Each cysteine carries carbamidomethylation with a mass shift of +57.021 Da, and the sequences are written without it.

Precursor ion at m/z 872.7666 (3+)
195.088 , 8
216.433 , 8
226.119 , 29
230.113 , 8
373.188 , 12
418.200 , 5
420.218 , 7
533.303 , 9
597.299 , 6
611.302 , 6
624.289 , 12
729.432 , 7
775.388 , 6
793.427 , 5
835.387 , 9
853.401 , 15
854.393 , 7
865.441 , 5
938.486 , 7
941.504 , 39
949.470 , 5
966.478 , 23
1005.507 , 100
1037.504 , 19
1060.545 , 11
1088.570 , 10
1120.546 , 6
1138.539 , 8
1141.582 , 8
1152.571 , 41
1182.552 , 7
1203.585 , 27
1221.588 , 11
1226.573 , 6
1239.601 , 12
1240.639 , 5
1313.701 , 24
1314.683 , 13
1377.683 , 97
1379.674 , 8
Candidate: GHSGWVTQIATTPQFPDM[Oxidation]ILSASR, 99%
Modifications: oxidation on M18; Chemical formula: C115H178N32O36S; Monoisotopic mass: 2615.2802 Da; Mass error: -0.9 ppm; Backbone bonds with an ion: 12 of 23; Taxon: Danio rerio; Measured neutral mass: 2615.278 Da; Stretches of unproven order: G1-H2, S3-V6, T7-Q8, P13-Q14, P16-D17, M18-I19, S21-S23
Matched peaks:
  195.088 b2
  226.119 PQ internal
  230.113 TQ internal
  373.188 PQF internal
  418.200 b8-H2O²⁺
  420.218 y4
  533.303 y5
  611.302 b12-H2O²⁺
  624.289 b6
  793.427 y7
  835.387 b8-H2O
  853.401 b8
  938.486 a9
  941.504 y9-CH4SO
  966.478 b9
  1005.507 y9
  1037.504 b10
  1088.570 y10-CH4SO
  1120.546 b11-H2O
  1152.571 y10
  1221.588 b23²⁺
  1239.601 b12
  1377.683 y12

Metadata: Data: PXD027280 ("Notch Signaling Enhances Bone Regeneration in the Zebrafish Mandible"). Sample species: Danio rerio. The sample: material: regenerating mandible tissue. The digestion used trypsin. Mass spectrometer: Q Exactive HF. The software merged each recognised isotope cluster into one peak at charge 1.